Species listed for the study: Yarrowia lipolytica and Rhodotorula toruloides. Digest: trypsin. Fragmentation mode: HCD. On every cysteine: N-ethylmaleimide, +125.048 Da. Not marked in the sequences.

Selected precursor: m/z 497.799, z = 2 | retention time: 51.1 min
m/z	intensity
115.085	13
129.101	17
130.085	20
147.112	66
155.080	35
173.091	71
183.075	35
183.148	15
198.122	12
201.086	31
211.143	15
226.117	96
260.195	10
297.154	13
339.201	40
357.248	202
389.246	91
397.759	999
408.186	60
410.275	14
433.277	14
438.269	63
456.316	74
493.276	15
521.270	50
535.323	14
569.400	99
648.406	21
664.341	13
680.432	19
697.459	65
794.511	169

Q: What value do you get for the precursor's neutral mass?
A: 993.583 Da, from (m/z − 1.00728) × 2.

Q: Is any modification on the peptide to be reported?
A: No, none.

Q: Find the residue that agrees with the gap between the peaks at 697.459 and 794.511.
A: The spacing of 97.052 matches proline (P), whose residue mass is 97.053.

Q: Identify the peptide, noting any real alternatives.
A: EAPQLVPIK
Est. probability: 0.99

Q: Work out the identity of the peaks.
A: 129.101 = y1-H2O+ | 130.085 = y1-NH3+ | 147.112 = y1+ | 173.091 = a2+ | 183.075 = b2-H2O+ | 183.148 = int(PI-CO) | 198.122 = int(PQ-CO) | 201.086 = b2+ | 211.143 = int(PI) | 226.117 = int(PQ) | 260.195 = y2+ | 297.154 = int(APQ) | 339.201 = int(PQL) | 357.248 = y3+ | 389.246 = y7-NH3++ | 397.759 = y7++ | 408.186 = b4-H2O+ | 433.277 = y8++ | 438.269 = int(PQLV) | 456.316 = y4+ | 521.270 = b5-H2O+ | 535.323 = int(PQLVP) | 569.400 = y5+ | 648.406 = int(PQLVPI) | 680.432 = y6-NH3+ | 697.459 = y6+ | 794.511 = y7+

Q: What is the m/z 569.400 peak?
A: The ion y5+ gives the peak at m/z 569.400; it corresponds to the last 5 residues (LVPIK), charge 1+.

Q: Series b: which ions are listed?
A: b2.

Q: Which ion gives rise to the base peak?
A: The signal at m/z 397.759 is annotated y7++: the last 7 residues (PQLVPIK), charge 2+.